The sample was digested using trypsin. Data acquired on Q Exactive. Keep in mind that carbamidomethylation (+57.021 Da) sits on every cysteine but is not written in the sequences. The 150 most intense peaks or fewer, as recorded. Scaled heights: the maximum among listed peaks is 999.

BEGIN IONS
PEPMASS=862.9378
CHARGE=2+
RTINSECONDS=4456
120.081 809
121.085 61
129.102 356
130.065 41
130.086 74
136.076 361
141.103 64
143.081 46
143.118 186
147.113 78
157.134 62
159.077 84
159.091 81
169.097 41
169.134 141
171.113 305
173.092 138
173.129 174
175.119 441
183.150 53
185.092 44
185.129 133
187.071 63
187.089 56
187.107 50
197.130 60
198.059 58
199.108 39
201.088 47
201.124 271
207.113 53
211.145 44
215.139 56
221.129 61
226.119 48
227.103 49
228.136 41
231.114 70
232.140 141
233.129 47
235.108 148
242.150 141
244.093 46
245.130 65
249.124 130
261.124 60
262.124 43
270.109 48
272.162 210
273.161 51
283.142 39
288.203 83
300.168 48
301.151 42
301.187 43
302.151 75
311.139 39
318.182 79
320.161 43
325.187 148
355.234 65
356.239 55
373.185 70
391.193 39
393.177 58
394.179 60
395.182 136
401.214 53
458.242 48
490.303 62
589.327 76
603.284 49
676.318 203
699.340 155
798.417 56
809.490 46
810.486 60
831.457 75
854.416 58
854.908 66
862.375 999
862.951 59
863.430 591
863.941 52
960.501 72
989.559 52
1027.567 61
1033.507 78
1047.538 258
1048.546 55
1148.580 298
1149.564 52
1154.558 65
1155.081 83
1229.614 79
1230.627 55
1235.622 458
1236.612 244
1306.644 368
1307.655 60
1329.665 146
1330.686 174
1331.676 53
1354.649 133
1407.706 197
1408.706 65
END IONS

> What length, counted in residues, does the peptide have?
Number of residues: 16.

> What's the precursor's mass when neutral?
1723.861 Da, which is the difference m/z − 1.00728 multiplied by 2.

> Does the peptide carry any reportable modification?
Negative.

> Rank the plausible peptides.
VAFTASTSEELTEALR 99%

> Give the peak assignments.
120.081 [F immonium] | 121.085 [F immonium iso1] | 143.118 [a2+] | 171.113 [b2+] | 175.119 [y1+] | 288.203 [y2+] | 300.168 [b3-H2O+] | 302.151 [AFT-H2O internal] | 318.182 [b3+] | 320.161 [AFT internal] | 589.327 [y5+] | 831.457 [y7+] | 960.501 [y8+] | 1047.538 [y9+] | 1048.546 [y9+ iso1] | 1148.580 [y10+] | 1235.622 [y11+] | 1306.644 [y12+] | 1307.655 [y12+ iso1] | 1407.706 [y13+] | 1408.706 [y13+ iso1]